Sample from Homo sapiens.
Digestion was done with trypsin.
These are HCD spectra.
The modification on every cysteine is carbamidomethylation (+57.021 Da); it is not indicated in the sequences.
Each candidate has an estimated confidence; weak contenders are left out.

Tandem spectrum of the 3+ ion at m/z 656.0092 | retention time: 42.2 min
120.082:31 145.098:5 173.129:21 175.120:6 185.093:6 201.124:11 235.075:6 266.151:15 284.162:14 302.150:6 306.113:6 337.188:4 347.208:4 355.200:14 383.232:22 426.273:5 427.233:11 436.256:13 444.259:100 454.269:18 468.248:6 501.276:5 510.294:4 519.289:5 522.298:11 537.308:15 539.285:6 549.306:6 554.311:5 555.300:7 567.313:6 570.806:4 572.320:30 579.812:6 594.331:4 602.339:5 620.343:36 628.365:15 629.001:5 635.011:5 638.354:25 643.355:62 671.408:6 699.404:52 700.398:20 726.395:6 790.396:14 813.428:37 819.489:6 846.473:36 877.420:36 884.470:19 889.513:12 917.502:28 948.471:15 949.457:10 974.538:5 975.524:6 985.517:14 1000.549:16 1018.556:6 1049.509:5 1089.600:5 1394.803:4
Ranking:
  IRNLMAFATASM[Oxidation]AQPATR	99%
PTMs: oxidation on M12
Calculated mass: 1964.9924 Da
Error: +6.8 ppm
Matched intensity: 63%
Cleavages seen: 12 of 17
Protein match: Ribonuclease P protein subunit p25 (RPP25, Q9BUL9)
Location: 46-63
Taxon: Homo sapiens
Neutral mass: 1965.006 Da
Labelled peaks:
444.26	y4
643.36	y6
699.40	b6
813.43	y8-CH4SO
877.42	y8
846.47	b7
120.08	imm F
572.32	y5
917.50	b8
884.47	y9-CH4SO
1000.55	b9-H2O
628.37	b5
948.47	y9
985.52	y10-CH4SO
790.40	y7
889.51	a8
427.23	y4-NH3
555.30	y5-NH3
671.41	a6
579.81	b11-H2O^2
1018.56	b9
726.40	y7-CH4SO
306.11	internal ASM[Oxidation]
175.12	y1
235.08	internal SM[Oxidation]
1089.60	b10
554.31	y5-H2O
501.28	b9-NH3^2
1049.51	y10
347.21	y3